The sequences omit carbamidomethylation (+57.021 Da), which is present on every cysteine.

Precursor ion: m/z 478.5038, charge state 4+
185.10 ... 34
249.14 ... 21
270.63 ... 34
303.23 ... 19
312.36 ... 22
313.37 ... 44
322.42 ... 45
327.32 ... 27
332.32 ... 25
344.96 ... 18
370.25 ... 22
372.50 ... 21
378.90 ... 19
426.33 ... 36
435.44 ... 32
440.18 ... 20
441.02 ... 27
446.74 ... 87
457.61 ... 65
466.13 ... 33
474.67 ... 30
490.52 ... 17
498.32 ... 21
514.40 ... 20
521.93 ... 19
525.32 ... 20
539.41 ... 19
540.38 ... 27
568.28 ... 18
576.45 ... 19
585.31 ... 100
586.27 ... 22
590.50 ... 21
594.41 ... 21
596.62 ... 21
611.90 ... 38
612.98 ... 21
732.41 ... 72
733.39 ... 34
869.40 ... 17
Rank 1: R(+10.01)K(+8.01)PGTLQDQHFSQANR(+10.01)
Match probability: 0.99
Molecular formula: C61[13C]18H127N19[15N]10O25
Theoretical neutral mass: 1909.9865 Da
Precursor error: -0.2 ppm
Bond coverage: 8 of 15
Protein: Taperin (TPRN, Q4KMQ1)
Protein's organism: Homo sapiens
Measured neutral mass: 1909.986 Da
Interpreted peaks: {"y5": 585.31, "y6": 732.41, "b8++": 457.61, "y1": 185.10, "y6 isotope": 733.39, "y7++": 435.44, "b5-H2O": 540.38, "y5 isotope": 586.27, "y3": 370.25, "y4": 498.32, "b10++": 590.50, "b2": 303.23, "b9++": 521.93, "b15+++ or y15-H2O+++": 576.45, "y5-NH3": 568.28, "y7": 869.40}

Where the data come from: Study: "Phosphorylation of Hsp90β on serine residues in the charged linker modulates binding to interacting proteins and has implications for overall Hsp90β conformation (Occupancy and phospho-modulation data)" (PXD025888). The origin of the sample is Homo sapiens. Measured on Orbitrap Fusion. MS2 resolution: low (0.5 m/z tolerance).